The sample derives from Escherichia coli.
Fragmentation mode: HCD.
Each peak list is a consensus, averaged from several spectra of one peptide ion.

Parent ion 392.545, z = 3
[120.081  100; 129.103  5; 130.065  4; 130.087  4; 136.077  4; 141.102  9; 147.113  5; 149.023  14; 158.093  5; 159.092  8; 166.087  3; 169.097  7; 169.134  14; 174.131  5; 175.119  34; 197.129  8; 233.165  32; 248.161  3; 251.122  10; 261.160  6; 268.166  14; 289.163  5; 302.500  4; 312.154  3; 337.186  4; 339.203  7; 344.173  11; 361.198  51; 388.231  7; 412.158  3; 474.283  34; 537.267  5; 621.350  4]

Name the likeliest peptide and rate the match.
APVAESFIWR
Match probability: 99%

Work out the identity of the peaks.
imm(F) at 120.081; y2 at 361.198; y3 at 474.283; y1 at 175.119; int(FI-CO) at 233.165; int(PV-CO) at 169.134; b3 at 268.166; y2-NH3 at 344.173; a2 at 141.102; imm(W) at 159.092; int(PV) at 197.129; b2 at 169.097; b4 at 339.203; int(FI) at 261.160; y1-NH3 at 158.093; b6-H2O at 537.267; y4 at 621.350